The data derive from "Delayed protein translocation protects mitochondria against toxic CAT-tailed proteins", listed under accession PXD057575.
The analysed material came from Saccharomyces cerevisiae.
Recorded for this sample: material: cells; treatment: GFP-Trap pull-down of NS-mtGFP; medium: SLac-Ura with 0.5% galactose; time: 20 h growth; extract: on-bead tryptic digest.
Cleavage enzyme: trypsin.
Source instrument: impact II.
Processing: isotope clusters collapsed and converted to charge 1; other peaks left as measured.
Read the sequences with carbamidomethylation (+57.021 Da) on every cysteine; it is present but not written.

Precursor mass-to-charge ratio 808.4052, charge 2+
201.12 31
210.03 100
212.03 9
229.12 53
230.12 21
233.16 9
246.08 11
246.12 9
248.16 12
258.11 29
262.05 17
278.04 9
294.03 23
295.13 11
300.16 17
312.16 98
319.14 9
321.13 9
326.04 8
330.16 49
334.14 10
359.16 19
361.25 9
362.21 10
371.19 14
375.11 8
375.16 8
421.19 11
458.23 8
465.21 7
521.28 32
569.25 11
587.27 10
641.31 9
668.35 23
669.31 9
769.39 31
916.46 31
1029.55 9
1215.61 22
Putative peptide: DLTAGEIFTFCLTK (confidence 99%)
Modified residues: only the fixed ones; Elemental formula: C73H114N16O23S; Calculated mass: 1614.7963 Da; Precursor mass error: -0.3 ppm; Cleavages seen: 11 of 13; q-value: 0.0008; Protein: Ribosome biogenesis ATPase RIX7 (RIX7, Q07844); Location: 67-80; Protein's organism: Saccharomyces cerevisiae
Fragment assignments:
248.16 → y2
361.25 → y3
521.28 → y4
668.35 → y5
769.39 → y6
916.46 → y7
1029.55 → y8
1215.61 → y10
229.12 → b2
330.16 → b3
458.23 → b5
587.27 → b6
312.16 → b3-H2O
569.25 → b6-H2O
201.12 → a2
258.11 → int(AGE)
300.16 → int(GEI)
359.16 → int(TAGE)
362.21 → int(IFT)
421.19 → int(FCL)